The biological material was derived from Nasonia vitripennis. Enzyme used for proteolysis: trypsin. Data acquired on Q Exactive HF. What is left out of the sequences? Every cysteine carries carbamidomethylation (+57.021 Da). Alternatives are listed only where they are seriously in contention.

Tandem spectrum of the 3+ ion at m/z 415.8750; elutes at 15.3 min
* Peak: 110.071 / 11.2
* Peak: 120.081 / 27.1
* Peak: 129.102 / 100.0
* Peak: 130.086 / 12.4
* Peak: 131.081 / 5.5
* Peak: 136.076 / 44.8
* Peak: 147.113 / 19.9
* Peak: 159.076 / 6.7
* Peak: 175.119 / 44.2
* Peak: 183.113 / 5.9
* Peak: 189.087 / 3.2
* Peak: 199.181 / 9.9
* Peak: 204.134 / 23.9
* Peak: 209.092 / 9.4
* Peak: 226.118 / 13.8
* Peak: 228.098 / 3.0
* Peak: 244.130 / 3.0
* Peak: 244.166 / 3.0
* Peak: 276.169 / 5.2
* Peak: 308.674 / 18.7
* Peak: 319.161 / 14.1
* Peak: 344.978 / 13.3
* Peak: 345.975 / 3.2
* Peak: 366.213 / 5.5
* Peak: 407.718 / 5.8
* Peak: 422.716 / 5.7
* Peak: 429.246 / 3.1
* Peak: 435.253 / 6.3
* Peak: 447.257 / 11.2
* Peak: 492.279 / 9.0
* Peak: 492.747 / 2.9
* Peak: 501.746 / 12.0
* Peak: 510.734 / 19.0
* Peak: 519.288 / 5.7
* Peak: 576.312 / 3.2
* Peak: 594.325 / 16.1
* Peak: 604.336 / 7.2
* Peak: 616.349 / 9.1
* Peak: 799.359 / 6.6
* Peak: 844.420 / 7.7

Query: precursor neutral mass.
M = (m/z − 1.00728) × 3 = 1244.603 Da.

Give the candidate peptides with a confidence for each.
DKGTSYFKDGK
How sure: 0.99

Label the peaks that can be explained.
* 120.081 = immonium F
* 129.102 = y1-H2O
* 130.086 = y1-NH3
* 131.081 = internal GT-CO
* 136.076 = immonium Y
* 147.113 = y1
* 159.076 = internal GT
* 189.087 = internal TS
* 204.134 = y2
* 226.118 = b2-H2O
* 244.130 = b2
* 276.169 = internal FK
* 319.161 = y3
* 422.716 = y7(2+)
* 429.246 = y4-H2O
* 447.257 = y4
* 492.747 = y9-H2O(2+)
* 501.746 = y9(2+)
* 576.312 = y5-H2O
* 594.325 = y5
* 799.359 = b7
* 844.420 = y7

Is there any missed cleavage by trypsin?
2 found, after K2 and K8.

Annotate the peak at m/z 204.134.
m/z 204.134 corresponds to y2, i.e. the last 2 residues (GK), charge 1+.

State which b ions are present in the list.
b2 and b7.

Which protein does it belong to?
peptidylprolyl isomerase (A0A7M7Q270), residues 255 to 265 (not unique: other genes encoding it, 1).